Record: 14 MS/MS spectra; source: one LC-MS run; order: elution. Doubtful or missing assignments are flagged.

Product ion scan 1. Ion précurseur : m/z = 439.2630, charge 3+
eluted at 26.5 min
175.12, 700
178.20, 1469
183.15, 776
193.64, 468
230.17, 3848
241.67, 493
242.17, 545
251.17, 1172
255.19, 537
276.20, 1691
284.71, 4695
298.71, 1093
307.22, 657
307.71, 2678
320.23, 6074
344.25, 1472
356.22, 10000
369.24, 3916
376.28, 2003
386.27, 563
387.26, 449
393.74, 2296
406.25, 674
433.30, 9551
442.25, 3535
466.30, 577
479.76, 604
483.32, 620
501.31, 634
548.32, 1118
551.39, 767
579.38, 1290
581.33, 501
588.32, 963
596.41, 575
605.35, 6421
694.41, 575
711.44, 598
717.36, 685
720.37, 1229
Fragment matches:
y1 +K[+229.1629] 376.28
y2 +G 433.30
y6^2+ 393.74
whole tag 230.17
Likeliest peptide: [+229.1629]-SAAAAGPQGK[+229.1629]
Reliability: 90%
Molecular formula: C51[13C]8H100N14[15N]2O17; Intensity explained: 23%; Precursor neutral mass: 1314.767 Da; Stretches of unproven order: S1-A4, A5-Q8

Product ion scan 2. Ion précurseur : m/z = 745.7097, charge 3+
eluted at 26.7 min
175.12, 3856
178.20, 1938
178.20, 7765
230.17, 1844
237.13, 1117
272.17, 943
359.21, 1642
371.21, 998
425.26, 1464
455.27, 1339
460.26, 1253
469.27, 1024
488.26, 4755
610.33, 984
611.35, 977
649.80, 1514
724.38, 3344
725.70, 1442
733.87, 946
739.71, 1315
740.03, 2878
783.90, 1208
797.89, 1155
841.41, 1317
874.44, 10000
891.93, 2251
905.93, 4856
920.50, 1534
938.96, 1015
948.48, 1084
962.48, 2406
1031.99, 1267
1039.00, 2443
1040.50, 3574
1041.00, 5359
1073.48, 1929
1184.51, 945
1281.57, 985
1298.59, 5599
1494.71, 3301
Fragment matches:
y1 +R 175.12
y3 +LH 425.26
y9 1073.48
y11 +PQ 1298.59
y11^2+ 649.80
y13 +PV 1494.71
y15^2+ +PR 874.44
y16^2+ +E 938.96
b1 +[+229.1629]-E 359.21
b2 +E 488.26
b4^2+ +PR 371.21
b6^2+ +PV 469.27
b9^2+ +PQG 610.33
b11^2+ +SC[+57.0215] 733.87
b12^2+ +Q 797.89
b13^2+ +S 841.41
b14^2+ +E 905.93
b15^2+ +L 962.48
y10-NH3 1184.51
y11-NH3 1281.57
b4-NH3 724.38
b6-NH3 920.50
a2 460.26
prec-H2O^3+ 739.71
prec-NH3^3+ 740.03
whole tag 230.17
Likeliest peptide: [+229.1629]-EEPRPVPQGSC[+57.0215]QSELHR
Reliability: 99%
Molecular formula: C90[13C]4H152N29[15N]O31S; Intensity explained: 66%; Precursor neutral mass: 2234.107 Da; Stretches of unproven order: P3-R4, P5-V6, P7-Q8, S10-C11

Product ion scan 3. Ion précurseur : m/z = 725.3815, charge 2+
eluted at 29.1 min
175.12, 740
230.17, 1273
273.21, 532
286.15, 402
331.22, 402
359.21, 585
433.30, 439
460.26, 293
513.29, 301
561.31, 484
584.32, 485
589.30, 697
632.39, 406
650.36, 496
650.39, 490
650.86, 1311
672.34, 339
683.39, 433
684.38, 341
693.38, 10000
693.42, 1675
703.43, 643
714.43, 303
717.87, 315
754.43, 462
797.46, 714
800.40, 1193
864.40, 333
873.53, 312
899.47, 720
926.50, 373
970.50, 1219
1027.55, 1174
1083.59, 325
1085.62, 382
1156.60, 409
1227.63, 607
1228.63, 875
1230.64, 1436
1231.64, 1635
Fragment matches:
y1 +R 175.12
y6 714.43
b1 +[+229.1629]-E 359.21
b2 +T 460.26
b3 +E 589.30
b5 +M[+15.9949]Q 864.40
y2-NH3 286.15
y7-CH4SO 797.46
y8-CH4SO 926.50
y9-CH4SO 1027.55
b4-CH4SO 672.34
b5-CH4SO 800.40
b6-CH4SO 899.47
b7-CH4SO 970.50
b8-CH4SO 1083.59
a1 331.22
a3 561.31
prec-CH4SO^2+ 693.38
whole tag 230.17
Likeliest peptide: [+229.1629]-ETEM[+15.9949]QVAIQR
Reliability: 90%
Molecular formula: C57[13C]4H105N16[15N]O21S; Intensity explained: 61%; Precursor neutral mass: 1448.748 Da; Stretches of unproven order: V6-Q9

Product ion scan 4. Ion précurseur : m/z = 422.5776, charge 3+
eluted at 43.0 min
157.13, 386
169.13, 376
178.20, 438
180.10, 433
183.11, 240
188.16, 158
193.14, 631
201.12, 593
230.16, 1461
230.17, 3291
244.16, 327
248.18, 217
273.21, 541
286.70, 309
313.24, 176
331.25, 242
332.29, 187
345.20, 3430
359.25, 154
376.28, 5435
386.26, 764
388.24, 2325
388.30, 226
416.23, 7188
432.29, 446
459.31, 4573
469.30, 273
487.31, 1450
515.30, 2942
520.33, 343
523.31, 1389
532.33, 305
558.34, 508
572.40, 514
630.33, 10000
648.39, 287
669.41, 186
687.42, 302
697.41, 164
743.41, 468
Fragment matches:
y1 +K[+229.1629] 376.28
y2 +M[+15.9949] 523.31
b1 +[+229.1629]-D 345.20
b2 +A 416.23
b3 +V 515.30
b4 +D 630.33
b5 +L 743.41
y1-NH3 359.25
y2-CH4SO 459.31
y3-CH4SO 572.40
y4-CH4SO 687.42
a2 388.24
a3 487.31
whole tag 230.17
Likeliest peptide: [+229.1629]-DAVDLM[+15.9949]K[+229.1629]
Reliability: 99%
Molecular formula: C49[13C]8H98N10[15N]2O17S; Intensity explained: 81%; Precursor neutral mass: 1264.711 Da; Stretches of unproven order: none

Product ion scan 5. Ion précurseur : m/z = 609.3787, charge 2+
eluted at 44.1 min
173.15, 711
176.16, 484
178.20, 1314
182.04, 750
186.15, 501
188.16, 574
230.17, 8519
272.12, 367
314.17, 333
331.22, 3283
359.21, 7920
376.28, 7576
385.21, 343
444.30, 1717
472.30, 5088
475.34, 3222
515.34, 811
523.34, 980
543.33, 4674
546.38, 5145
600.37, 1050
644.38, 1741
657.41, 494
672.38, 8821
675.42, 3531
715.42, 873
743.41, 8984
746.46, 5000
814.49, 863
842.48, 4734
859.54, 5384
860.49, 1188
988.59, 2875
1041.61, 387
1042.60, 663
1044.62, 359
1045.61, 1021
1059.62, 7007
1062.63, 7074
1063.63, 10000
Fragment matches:
y1 +K[+229.1629] 376.28
y2 +V 475.34
y3 +A 546.38
y4 +E 675.42
y5 +A 746.46
y6 +L 859.54
b1 +[+229.1629]-E 359.21
b2 +L 472.30
b3 +A 543.33
b4 +E 672.38
b5 +A 743.41
b6 +V 842.48
y4-H2O 657.41
a1 331.22
a2 444.30
a3 515.34
a4 644.38
a5 715.42
a6 814.49
prec-H2O^2+ 600.37
AEA internal 272.12
LAE internal 314.17
LAEA internal 385.21
whole tag 230.17
Likeliest peptide: [+229.1629]-ELAEAVK[+229.1629]
Reliability: 95%
Molecular formula: C49[13C]8H98N10[15N]2O16; Intensity explained: 72%; Precursor neutral mass: 1216.743 Da; Stretches of unproven order: none

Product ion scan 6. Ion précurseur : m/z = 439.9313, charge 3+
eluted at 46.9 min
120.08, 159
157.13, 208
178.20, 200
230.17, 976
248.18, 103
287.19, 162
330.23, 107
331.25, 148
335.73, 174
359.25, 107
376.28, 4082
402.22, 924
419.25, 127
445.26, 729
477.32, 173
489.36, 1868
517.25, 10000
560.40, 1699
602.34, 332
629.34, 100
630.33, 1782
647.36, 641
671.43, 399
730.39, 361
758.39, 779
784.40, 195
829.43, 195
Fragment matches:
y1 +K[+229.1629] 376.28
y2 +I 489.36
y3 +A 560.40
b1 +[+229.1629]-G 287.19
b2 +D 402.22
b3 +D 517.25
b4 +L 630.33
b5 +Q 758.39
b6 +A 829.43
y1-NH3 359.25
y4-NH3 671.43
a4 602.34
a5 730.39
whole tag 230.17
Likeliest peptide: [+229.1629]-GDDLQAIK[+229.1629]
Reliability: 99%
Molecular formula: C52[13C]8H102N12[15N]2O18; Intensity explained: 89%; Precursor neutral mass: 1316.772 Da; Stretches of unproven order: none

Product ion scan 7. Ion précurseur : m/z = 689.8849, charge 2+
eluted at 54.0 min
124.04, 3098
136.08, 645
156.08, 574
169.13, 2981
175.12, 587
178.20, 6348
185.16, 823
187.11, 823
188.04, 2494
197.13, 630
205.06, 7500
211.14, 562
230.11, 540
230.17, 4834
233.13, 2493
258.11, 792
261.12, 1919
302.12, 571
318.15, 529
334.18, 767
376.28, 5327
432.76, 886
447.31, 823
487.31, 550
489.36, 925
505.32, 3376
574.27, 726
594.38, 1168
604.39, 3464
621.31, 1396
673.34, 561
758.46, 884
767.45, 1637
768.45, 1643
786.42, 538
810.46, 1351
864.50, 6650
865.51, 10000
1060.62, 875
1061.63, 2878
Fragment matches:
y1 +K[+229.1629] 376.28
y2 +L 489.36
y3 +D 604.39
y5 +GP 758.46
b3 +[+229.1629]-FED 621.31
whole tag 230.17
Likeliest peptide: [+229.1629]-FEDGPDLK[+229.1629]
Reliability: 90%
Molecular formula: C57[13C]8H101N11[15N]2O19; Intensity explained: 20%; Precursor neutral mass: 1377.755 Da; Stretches of unproven order: F1-D3, G4-P5

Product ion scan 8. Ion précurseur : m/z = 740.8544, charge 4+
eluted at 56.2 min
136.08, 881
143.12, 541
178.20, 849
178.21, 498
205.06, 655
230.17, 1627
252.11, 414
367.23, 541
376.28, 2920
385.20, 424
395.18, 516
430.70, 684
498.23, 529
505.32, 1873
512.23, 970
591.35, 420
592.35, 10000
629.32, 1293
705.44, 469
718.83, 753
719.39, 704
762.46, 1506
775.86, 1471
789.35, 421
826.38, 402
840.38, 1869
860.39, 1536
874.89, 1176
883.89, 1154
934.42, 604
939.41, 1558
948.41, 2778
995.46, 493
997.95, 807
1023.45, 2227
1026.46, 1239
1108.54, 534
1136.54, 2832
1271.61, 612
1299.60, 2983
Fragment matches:
y1 +K[+229.1629] 376.28
y2 +E 505.32
y3 +S 592.35
y4 +I 705.44
y5 +G 762.46
b1 +[+229.1629]-H 367.23
b3 +FD 629.32
b4 +C[+57.0215] 789.35
b4^2+ 395.18
b5 +A 860.39
b5^2+ 430.70
b6 +Y 1023.45
b6^2+ 512.23
b7 +L 1136.54
b8 +Y 1299.60
b9^2+ +H 718.83
b10^2+ +N 775.86
b11^2+ +E 840.38
b12^2+ +S 883.89
b13^2+ +E 948.41
b14^2+ +V 997.95
b15^2+ +G 1026.46
b12-H2O^2+ 874.89
b13-H2O^2+ 939.41
a6 995.46
a7 1108.54
a8 1271.61
GM[+15.9949] internal 205.06
HN internal 252.11
immonium Y 136.08
whole tag 230.17
Likeliest peptide: [+229.1629]-HFDC[+57.0215]AYLYHNESEVGM[+15.9949]GISEK[+229.1629]
Reliability: 99%
Molecular formula: C124[13C]8H196N30[15N]2O41S2; Intensity explained: 91%; Precursor neutral mass: 2959.388 Da; Stretches of unproven order: F2-D3

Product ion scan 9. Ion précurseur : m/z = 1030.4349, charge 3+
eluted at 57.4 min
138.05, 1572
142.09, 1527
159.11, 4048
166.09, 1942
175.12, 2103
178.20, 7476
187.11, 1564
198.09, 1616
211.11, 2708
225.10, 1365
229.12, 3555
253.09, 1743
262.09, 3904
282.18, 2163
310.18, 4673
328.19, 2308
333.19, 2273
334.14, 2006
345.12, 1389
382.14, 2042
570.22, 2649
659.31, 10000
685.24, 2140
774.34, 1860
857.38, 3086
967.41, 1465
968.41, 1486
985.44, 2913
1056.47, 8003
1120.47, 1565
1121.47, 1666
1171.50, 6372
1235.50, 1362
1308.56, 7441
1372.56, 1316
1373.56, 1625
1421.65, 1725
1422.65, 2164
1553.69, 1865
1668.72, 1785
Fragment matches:
y1 +R 175.12
y3 +GT 333.19
y5 +YY 659.31
y6 +D 774.34
y9 +AQM[+15.9949] 1120.47
y10 +D 1235.50
y11 +H 1372.56
b1 +[+42.0106]-V 142.09
b2 +S 229.12
b3 +V 328.19
y7-CH4SO 857.38
y8-CH4SO 985.44
y9-CH4SO 1056.47
y10-CH4SO 1171.50
y11-CH4SO 1308.56
y12-CH4SO 1421.65
b2-H2O 211.11
b3-H2O 310.18
HED internal 382.14
y9 iso1 1121.47
y11 iso1 1373.56
y12-CH4SO iso1 1422.65
Likeliest peptide: [+42.0106]-VSVMNTVDTSHEDM[+15.9949]IHDAQM[+15.9949]DYYGTR
Reliability: 70%
Alternatives: [+42.0106]-VSVM[+15.9949]NTVDTSHEDMIHDAQM[+15.9949]DYYGTR - 20%
These differ only in where the modification sits.
Precursor neutral mass: 3088.283 Da

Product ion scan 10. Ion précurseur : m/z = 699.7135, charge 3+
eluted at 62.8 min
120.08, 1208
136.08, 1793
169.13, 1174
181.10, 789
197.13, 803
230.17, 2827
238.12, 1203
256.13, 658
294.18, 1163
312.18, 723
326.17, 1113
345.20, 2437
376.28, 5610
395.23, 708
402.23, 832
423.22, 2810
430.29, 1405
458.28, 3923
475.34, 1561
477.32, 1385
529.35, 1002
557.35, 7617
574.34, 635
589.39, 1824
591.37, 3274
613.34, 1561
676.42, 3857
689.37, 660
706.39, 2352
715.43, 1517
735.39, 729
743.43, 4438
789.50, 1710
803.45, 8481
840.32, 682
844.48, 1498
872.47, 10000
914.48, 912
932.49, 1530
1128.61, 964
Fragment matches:
y1 +K[+229.1629] 376.28
y2 +T 477.32
y3 +N 591.37
y4 +D 706.39
y5 +P 803.45
y5^2+ 402.23
y6 +E 932.49
y8 +PV 1128.61
y9^2+ +P 613.34
b1 +[+229.1629]-D 345.20
b2 +I 458.28
b3 +V 557.35
b4 +W 743.43
b5 +E 872.47
y3-NH3 574.34
y4-NH3 689.37
y6-H2O 914.48
a2 430.29
a3 529.35
a4 715.43
a5 844.48
PV-CO internal 169.13
PV internal 197.13
PPV internal 294.18
PVE internal 326.17
EPPV internal 423.22
whole tag 230.17
Likeliest peptide: [+229.1629]-DIVWEPPVEPDNTK[+229.1629]
Reliability: 99%
Molecular formula: C90[13C]8H151N19[15N]2O29; Intensity explained: 80%; Precursor neutral mass: 2096.119 Da; Stretches of unproven order: P7-V8

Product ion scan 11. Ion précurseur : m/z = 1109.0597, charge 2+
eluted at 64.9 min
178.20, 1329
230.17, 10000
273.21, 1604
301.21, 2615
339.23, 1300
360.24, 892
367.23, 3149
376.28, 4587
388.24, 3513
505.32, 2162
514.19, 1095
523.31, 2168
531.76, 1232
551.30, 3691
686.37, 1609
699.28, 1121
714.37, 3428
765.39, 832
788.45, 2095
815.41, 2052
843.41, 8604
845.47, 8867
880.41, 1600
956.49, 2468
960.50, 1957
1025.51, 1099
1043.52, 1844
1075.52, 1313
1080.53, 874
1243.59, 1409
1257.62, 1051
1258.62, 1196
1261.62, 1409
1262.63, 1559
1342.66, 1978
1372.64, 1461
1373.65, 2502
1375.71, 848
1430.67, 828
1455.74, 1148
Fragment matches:
y1 +K[+229.1629] 376.28
y2 +E 505.32
y4 +PW 788.45
y5 +G 845.47
y6 +D 960.50
y7 +D 1075.52
y9 +SV 1261.62
b1 +[+229.1629]-A 301.21
b2 +S 388.24
b3 +Y 551.30
b4 +Y 714.37
b5 +E 843.41
b6 +I 956.49
b7 +S 1043.52
b9 +VD 1257.62
b10 +D 1372.64
b7-H2O 1025.51
a1 273.21
a2 360.24
a3 523.31
a4 686.37
a5 815.41
whole tag 230.17
b9 iso1 1258.62
y9 iso1 1262.63
Likeliest peptide: [+229.1629]-ASYYEISVDDGPWEK[+229.1629]
Reliability: 99%
Molecular formula: C96[13C]8H151N19[15N]2O32; Intensity explained: 78%; Precursor neutral mass: 2216.105 Da; Stretches of unproven order: P12-W13

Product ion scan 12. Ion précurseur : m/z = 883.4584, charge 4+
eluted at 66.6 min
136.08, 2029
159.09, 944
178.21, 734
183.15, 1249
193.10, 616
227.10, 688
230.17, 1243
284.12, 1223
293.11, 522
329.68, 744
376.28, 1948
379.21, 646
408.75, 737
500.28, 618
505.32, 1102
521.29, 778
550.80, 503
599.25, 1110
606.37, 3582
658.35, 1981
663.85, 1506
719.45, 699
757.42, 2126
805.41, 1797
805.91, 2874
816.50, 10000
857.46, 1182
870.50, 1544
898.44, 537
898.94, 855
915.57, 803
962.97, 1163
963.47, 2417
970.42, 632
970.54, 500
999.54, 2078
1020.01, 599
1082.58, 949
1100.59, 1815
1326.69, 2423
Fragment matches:
y1 +K[+229.1629] 376.28
y2 +E 505.32
y3 +T 606.37
y4 +I 719.45
y5 +P 816.50
y5^2+ 408.75
y6 +V 915.57
b2 +[+229.1629]-YQ 521.29
b3 +H 658.35
b3^2+ 329.68
b4 +V 757.42
b4^2+ 379.21
b5 +I 870.50
b6 +E 999.54
b6^2+ 500.28
b7 +T 1100.59
b7^2+ 550.80
b9 +PE 1326.69
b9^2+ 663.85
b12^2+ +PGE 805.41
b13^2+ +W 898.44
b14^2+ +E 962.97
b7-H2O 1082.58
PE internal 227.10
EPG internal 284.12
YE internal 293.11
PGEWE internal 599.25
immonium Y 136.08
immonium W 159.09
whole tag 230.17
b12^2+ iso1 805.91
b13^2+ iso1 898.94
b14^2+ iso1 963.47
Likeliest peptide: [+229.1629]-YQHVIETPEPGEWELSGYEAAVPITEK[+229.1629]
Reliability: 99%
Molecular formula: C156[13C]8H246N34[15N]2O50; Intensity explained: 91%; Precursor neutral mass: 3529.804 Da; Stretches of unproven order: Y1-Q2, P8-E9, P10-E12, L15-A21

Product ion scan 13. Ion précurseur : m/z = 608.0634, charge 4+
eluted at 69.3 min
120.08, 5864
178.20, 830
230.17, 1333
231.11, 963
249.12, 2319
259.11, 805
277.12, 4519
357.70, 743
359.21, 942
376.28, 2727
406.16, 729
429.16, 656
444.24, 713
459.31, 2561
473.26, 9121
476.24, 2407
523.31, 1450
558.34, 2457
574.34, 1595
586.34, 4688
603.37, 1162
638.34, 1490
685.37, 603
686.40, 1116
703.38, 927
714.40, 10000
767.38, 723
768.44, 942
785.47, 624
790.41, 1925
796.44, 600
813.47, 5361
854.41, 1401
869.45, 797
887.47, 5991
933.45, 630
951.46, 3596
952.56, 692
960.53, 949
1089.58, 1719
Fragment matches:
y1 +K[+229.1629] 376.28
y2 +M[+15.9949] 523.31
y3 +D 638.34
y4 +E 767.38
y5 +S 854.41
y6 +P 951.46
y6^2+ 476.24
b1 +[+229.1629]-E 359.21
b2 +N 473.26
b3 +I 586.34
b4 +Q 714.40
b5 +V 813.47
b6 +F 960.53
b7 +E 1089.58
y2-CH4SO 459.31
y3-CH4SO 574.34
y4-CH4SO 703.38
y5-CH4SO 790.41
y6-CH4SO 887.47
y6-H2O 933.45
y6-CH4SO^2+ 444.24
b5-NH3 796.44
a3 558.34
a4 686.40
a5 785.47
FE-CO internal 249.12
FE-H2O internal 259.11
FE internal 277.12
EFE internal 406.16
PSED internal 429.16
immonium F 120.08
whole tag 230.17
Likeliest peptide: [+229.1629]-ENIQVFEFELPSEDM[+15.9949]K[+229.1629]
Reliability: 99%
Molecular formula: C103[13C]8H171N21[15N]2O35S; Intensity explained: 92%; Precursor neutral mass: 2428.224 Da; Stretches of unproven order: F8-L10

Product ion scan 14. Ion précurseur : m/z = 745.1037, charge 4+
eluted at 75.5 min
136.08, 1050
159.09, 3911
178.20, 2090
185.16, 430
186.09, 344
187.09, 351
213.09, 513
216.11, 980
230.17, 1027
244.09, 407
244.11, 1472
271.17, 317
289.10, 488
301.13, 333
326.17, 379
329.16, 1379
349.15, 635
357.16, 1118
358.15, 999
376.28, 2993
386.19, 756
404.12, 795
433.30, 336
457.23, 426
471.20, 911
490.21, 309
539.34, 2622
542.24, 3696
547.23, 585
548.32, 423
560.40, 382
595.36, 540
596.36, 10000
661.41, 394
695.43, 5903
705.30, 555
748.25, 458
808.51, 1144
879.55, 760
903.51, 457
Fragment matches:
y1 +K[+229.1629] 376.28
y2 +Y 539.34
y3 +G 596.36
y4 +V 695.43
y5 +I 808.51
y6 +A 879.55
b3 +[+42.0106]-AGW 357.16
b4 +N 471.20
b5 +A 542.24
b6 +Y 705.30
a3 329.16
NA internal 186.09
GW-CO internal 216.11
QD internal 244.09
GW internal 244.11
C[+57.0215]Q internal 289.10
WN internal 301.13
NAY internal 349.15
GWN internal 358.15
C[+57.0215]QD internal 404.12
immonium Y 136.08
immonium W 159.09
whole tag 230.17
Likeliest peptide: [+42.0106]-AGWNAYIDSLM[+15.9949]ADGTC[+57.0215]QDAAIVGYK[+229.1629]
Reliability: 90%
Molecular formula: C127[13C]4H198N31[15N]O43S2; Intensity explained: 83%; Precursor neutral mass: 2976.386 Da; Stretches of unproven order: A1-W3, I7-A19

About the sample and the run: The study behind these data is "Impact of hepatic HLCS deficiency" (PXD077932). The sample material stems from Mus musculus. The peptides come from proteins digested with trypsin. Spectra were recorded on Orbitrap Fusion Lumos using HCD fragmentation.